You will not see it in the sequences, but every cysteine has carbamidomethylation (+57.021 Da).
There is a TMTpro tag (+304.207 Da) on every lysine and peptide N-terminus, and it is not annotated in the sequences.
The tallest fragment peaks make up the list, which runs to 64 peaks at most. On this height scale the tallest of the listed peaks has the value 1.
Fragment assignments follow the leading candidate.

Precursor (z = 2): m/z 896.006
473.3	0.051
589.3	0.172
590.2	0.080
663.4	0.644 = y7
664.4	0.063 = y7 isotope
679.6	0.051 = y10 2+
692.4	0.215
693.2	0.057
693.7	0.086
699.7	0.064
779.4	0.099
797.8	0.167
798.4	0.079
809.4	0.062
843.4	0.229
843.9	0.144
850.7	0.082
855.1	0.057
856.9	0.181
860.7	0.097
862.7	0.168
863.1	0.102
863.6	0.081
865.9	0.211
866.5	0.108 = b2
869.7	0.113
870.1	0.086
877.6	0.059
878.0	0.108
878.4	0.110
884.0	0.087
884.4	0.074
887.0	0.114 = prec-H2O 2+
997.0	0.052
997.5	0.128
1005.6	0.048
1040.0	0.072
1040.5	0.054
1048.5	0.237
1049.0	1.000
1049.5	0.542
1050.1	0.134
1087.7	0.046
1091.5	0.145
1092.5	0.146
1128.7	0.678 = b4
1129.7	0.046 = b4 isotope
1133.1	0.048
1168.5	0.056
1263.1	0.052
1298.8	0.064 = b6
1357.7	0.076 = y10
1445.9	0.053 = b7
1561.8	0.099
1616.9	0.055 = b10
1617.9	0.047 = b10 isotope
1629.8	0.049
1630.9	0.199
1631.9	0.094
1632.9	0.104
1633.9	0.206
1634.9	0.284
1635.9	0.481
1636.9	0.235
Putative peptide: EKFDAVFGGGR (0.99)
Modified residues: only the fixed ones; Monoisotopic mass: 1789.9972 Da; Bonds covered: 6 of 10; From protein: Sulfate adenylyltransferase subunit 2 (KY5_6343c, A0A291QI17); Position in protein: 135-145; Taxon: Streptomyces formicae; Observed mass: 1789.997 Da; Order not fixed by the main ion series: F3-D4, A5-V6

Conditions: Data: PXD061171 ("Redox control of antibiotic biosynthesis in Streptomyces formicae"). The biological source of the sample is Streptomyces formicae. Recorded for this sample: material: whole-cell biomass; medium: SFM agar; time: 5 days growth. Protease used: trypsin. Instrument: Orbitrap Eclipse (fragmentation by CID). Fragment tolerance: 0.5 m/z.